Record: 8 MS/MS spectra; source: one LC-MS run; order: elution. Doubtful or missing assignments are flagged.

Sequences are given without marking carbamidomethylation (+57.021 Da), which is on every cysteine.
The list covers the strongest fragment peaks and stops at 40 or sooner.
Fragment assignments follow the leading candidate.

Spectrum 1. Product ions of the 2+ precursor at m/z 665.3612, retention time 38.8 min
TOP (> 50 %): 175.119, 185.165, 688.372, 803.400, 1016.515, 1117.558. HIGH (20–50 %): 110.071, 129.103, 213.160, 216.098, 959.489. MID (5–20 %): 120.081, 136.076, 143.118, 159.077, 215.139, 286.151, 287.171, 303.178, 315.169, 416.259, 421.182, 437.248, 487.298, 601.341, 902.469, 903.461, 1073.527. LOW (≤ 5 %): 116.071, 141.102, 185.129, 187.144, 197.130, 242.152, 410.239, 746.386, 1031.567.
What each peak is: {"159.08": "internal TG", "175.12": "y(1)", "185.13": "internal AL", "185.17": "a(2)", "187.14": "internal LT-CO", "197.13": "internal LT-H2O", "213.16": "b(2)", "215.14": "internal LT", "216.10": "internal TGG", "242.15": "internal LQ", "286.15": "y(2)-NH3", "303.18": "y(2)", "410.24": "b(5)-H2O", "416.26": "y(3)", "487.30": "y(4)", "601.34": "y(5)", "688.37": "y(6)", "803.40": "y(7)", "902.47": "y(8)", "959.49": "y(9)", "1016.52": "y(10)", "1117.56": "y(11)"}
Best hit: VLTGGVDSNALQR, confident, 99%
PTMs: none
Chemical formula: C55H96N18O20
Error: +2.3 ppm
Backbone bonds with an ion: 11 of 12

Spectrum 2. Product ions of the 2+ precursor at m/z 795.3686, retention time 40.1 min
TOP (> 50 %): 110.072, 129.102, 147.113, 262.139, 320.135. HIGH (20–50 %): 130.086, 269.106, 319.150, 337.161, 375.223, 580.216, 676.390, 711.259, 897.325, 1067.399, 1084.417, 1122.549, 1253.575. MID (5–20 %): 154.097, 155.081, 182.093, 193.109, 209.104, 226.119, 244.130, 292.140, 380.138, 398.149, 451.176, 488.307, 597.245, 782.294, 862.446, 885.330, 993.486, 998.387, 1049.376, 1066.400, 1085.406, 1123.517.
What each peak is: nothing assigned
Best hit: unidentified

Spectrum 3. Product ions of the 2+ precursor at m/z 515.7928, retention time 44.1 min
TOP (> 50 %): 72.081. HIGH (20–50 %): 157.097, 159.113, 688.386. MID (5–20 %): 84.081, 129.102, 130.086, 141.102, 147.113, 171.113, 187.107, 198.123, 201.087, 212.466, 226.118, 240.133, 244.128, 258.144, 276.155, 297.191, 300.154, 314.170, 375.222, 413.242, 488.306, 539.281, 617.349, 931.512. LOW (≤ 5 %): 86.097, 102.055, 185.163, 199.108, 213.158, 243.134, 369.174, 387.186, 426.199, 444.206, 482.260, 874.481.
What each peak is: {"72.08": "imm(V)", "84.08": "imm(K-NH3)", "86.10": "imm(L/I)", "102.06": "imm(E)", "129.10": "a(2)", "130.09": "y(1)-NH3", "147.11": "y(1)", "157.10": "b(2)", "159.11": "internal SV-CO", "171.11": "internal VA", "185.16": "internal LV-CO", "187.11": "internal SV", "201.09": "internal AE", "213.16": "internal LV", "226.12": "b(3)-H2O", "243.13": "internal EL", "244.13": "b(3)", "258.14": "y(2)-H2O", "276.16": "y(2)", "300.15": "internal VAE", "314.17": "internal AEL", "375.22": "y(3)", "387.19": "internal SVAE", "488.31": "y(4)", "617.35": "y(5)", "688.39": "y(6)", "874.48": "y(8)", "931.51": "y(9)"}
Best hit: VGSVAELVQ[Deamidated]K, confident, 99%
PTMs: deamidation on Q9
Chemical formula: C45H79N11O16
Error: +0.4 ppm
Backbone bonds with an ion: 9 of 9

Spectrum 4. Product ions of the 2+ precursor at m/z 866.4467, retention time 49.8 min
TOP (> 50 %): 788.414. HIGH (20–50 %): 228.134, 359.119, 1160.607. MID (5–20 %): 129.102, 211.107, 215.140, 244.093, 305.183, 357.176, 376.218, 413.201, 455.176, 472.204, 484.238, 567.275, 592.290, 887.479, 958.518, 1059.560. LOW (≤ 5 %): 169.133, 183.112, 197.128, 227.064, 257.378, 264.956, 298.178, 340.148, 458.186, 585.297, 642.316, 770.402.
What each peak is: {"129.10": "y(1)-H2O", "169.13": "internal VP-CO", "197.13": "internal VP", "211.11": "b(2)-NH3", "228.13": "b(2)", "244.09": "internal NE", "305.18": "y(3)", "340.15": "b(3)-NH3", "357.18": "b(3)", "376.22": "y(4)", "413.20": "internal PVTD", "472.20": "internal NEEV", "484.24": "internal PVTDA", "567.28": "b(5)-H2O", "592.29": "y(6)", "770.40": "y(8)-H2O", "788.41": "y(8)", "887.48": "y(9)", "958.52": "y(10)", "1059.56": "y(11)"}
Best hit: LNEEVSTAVPVTDATGK at M+1, confident, 99%
PTMs: none
Chemical formula: C73H123N19O29
Backbone bonds with an ion: 9 of 16

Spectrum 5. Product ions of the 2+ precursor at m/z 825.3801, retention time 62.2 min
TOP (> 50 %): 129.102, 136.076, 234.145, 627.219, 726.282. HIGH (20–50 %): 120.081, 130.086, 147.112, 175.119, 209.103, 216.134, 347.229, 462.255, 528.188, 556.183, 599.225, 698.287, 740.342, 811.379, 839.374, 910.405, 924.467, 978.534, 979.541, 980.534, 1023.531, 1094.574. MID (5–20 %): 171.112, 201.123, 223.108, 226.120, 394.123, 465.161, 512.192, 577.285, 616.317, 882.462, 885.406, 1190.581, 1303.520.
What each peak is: {"129.10": "y(1)-H2O", "130.09": "y(1)-NH3", "136.08": "imm(Y)", "147.11": "y(1)", "171.11": "internal AV", "201.12": "internal LS", "209.10": "internal HA", "216.13": "y(2)-H2O", "234.15": "y(2)", "347.23": "y(3)", "394.12": "internal YDD", "462.26": "y(4)", "465.16": "internal AYDD", "528.19": "a(5)", "556.18": "b(5)", "577.29": "y(5)", "599.23": "a(6)", "616.32": "y(11)++", "627.22": "b(6)", "698.29": "a(7)", "726.28": "b(7)", "740.34": "y(6)", "811.38": "y(7)", "839.37": "b(8)", "910.41": "b(9)", "924.47": "y(8)", "1023.53": "y(9)", "1094.57": "y(10)", "1303.52": "b(12)"}
Best hit: DN[Deamidated]GMHAVIAYDDLSK, fairly confident, 95%
PTMs: deamidation on N2
Chemical formula: C70H108N18O26S
Error: +3.2 ppm
Backbone bonds with an ion: 11 of 14

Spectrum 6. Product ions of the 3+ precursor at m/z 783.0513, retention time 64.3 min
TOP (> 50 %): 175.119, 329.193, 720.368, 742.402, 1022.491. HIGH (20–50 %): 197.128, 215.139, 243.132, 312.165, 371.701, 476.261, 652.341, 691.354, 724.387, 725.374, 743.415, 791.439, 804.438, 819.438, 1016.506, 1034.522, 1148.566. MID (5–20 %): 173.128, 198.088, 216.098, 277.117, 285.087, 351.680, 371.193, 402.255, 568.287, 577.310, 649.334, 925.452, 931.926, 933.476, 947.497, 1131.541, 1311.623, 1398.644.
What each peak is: {"175.12": "y(1)", "215.14": "a(2)", "243.13": "b(2)", "371.19": "b(3)", "371.70": "y(6)++", "402.26": "y(3)", "568.29": "internal PQDAR", "724.39": "y(6)-H2O", "725.37": "y(6)-NH3", "742.40": "y(6)", "931.93": "y(17)++"}
Best hit: IEQLAFELAGACDADPQDARR at M+1, leaning, 70%; anything else, doubtful, 30%

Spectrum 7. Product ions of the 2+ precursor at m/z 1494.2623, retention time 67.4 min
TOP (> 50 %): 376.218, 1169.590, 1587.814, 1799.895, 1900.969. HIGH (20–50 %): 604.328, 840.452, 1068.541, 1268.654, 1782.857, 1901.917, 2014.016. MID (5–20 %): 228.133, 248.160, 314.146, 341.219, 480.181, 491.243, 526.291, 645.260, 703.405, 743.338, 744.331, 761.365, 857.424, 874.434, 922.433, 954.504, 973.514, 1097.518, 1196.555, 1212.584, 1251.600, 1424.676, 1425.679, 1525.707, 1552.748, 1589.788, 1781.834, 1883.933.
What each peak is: {"228.13": "internal VQ", "248.16": "y(2)", "314.15": "internal QGQ", "341.22": "b(3)", "376.22": "y(4)", "491.24": "y(5)", "526.29": "b(5)", "604.33": "y(6)", "703.41": "y(7)", "840.45": "y(8)", "857.42": "b(9)-NH3", "874.43": "b(9)", "954.50": "y(9)", "973.51": "b(10)", "1068.54": "y(10)", "1169.59": "y(11)", "1268.65": "y(12)", "1587.81": "y(15)", "1782.86": "y(17)-NH3", "1799.90": "y(17)", "1883.93": "y(18)-NH3", "1900.97": "y(18)", "2014.02": "y(19)"}
Best hit: IVQGQGSGFVITPDGYVVTNNHVIDGATK at M+1, confident, 99%
PTMs: none
Chemical formula: C132H208N36O43
Backbone bonds with an ion: 17 of 28

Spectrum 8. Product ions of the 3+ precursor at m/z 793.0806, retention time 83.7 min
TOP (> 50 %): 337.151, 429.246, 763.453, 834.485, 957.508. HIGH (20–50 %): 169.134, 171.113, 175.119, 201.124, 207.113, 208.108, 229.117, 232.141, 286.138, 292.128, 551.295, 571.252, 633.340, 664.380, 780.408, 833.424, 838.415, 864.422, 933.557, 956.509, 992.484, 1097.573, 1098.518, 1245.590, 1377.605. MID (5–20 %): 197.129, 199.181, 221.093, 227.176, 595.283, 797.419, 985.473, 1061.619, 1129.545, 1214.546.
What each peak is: {"175.12": "y(1)", "337.15": "b(3)-H2O", "551.30": "y(5)", "571.25": "b(5)-H2O", "664.38": "y(6)", "763.45": "y(7)", "834.49": "y(8)", "933.56": "y(9)", "1061.62": "y(10)"}
Best hit: Q[Deamidated]PQFSPLKMEEQVAVIFAGTR, doubtful, 25%; QPQFSPLKMEEQVAVIFAGTR at M+1, doubtful, 25%; QPQ[Deamidated]FSPLKMEEQVAVIFAGTR, doubtful, 20%; anything else, doubtful, 30%

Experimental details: The sample was taken from Hyphomicrobium sp. MC8b. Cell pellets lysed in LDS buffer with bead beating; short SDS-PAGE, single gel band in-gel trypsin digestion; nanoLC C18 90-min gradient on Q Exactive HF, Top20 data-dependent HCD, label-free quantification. Experimental condition: strain: MC8b; material: cells; medium: mineral minimal medium; time: exponential phase; genome: PRJEB40967. The sample was digested using trypsin. What were the spectra measured on? Q Exactive HF.